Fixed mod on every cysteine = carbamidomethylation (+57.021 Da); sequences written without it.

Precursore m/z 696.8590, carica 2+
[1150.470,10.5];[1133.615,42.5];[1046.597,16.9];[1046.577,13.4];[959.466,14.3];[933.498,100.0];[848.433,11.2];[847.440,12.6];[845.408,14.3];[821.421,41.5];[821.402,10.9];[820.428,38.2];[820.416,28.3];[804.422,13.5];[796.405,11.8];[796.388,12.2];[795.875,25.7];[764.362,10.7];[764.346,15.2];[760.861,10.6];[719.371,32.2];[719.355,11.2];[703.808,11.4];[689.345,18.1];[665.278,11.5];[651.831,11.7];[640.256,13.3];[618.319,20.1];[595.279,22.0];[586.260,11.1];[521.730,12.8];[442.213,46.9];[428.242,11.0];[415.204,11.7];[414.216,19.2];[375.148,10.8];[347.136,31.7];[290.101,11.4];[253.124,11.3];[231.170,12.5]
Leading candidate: MQSIITTGESVAR
Assignment confidence: 99%
Calculated monoisotopic mass: 1391.7079 Da
Error: -3.2 ppm
Explained intensity: 41%
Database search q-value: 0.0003
Protein: Uncharacterized protein (NEF87_000083, A0ABY6HJW5)
Observed mass: 1391.703 Da
Labelled peaks: b(3) (347.14), internal TGES (375.15), b(4)-H2O (442.21), y(6) (618.32), y(7) (719.37), y(8) (820.42), y(9) (933.50), y(10) (1046.58), y(11) (1133.62)

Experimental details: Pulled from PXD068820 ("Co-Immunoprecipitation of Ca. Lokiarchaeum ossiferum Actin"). The sample originates from Candidatus Lokiarchaeum ossiferum. Recorded for this sample: material: formaldehyde-crosslinked cell lysate; treatment: IgG beads (control); extract: immunoprecipitation, on-bead digest. Digest: trypsin. Instrument | timsTOF HT.